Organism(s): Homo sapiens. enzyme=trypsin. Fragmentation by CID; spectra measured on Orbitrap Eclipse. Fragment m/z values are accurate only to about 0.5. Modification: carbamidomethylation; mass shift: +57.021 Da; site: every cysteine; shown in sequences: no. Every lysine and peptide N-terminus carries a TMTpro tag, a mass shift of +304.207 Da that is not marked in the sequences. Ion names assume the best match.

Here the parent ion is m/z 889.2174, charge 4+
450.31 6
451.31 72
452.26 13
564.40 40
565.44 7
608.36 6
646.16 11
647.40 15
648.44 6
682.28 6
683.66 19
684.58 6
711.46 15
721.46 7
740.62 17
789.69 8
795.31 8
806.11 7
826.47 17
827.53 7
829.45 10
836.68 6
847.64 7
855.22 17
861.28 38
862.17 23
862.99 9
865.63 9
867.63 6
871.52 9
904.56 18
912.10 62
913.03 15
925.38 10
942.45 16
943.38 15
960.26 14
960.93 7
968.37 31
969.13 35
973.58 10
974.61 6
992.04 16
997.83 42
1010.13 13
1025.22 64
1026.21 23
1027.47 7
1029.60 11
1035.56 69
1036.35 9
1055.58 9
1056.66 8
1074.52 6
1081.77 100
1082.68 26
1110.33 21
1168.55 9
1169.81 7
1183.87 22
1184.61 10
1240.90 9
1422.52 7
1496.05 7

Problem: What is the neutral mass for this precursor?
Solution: 3552.840 Da, found by subtracting 1.00728 from the m/z and multiplying the difference by 4.

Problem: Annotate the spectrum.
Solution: 451.31 y1, 452.26 y1 13C, 564.40 y2, 565.44 y2 13C, 711.46 y3, 806.11 b11 2+, 826.47 y4, 827.53 y4 13C, 912.10 b13 2+, 968.37 b14 2+, 973.58 y5, 974.61 y5 13C, 997.83 y22 3+, 1025.22 b15 2+, 1074.52 y6, 1081.77 b16 2+, 1110.33 b17 2+, 1183.87 b18 2+, 1240.90 b19 2+, 1422.52 b22 2+

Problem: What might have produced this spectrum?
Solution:
* TASDDRECENQLVLLLGFNTFDFIK	very high

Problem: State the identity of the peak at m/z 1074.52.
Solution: At m/z 1074.52: y6, corresponding to the last 6 residues (TFDFIK), charge 1+.

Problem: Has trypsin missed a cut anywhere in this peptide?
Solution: n = 1; after R6.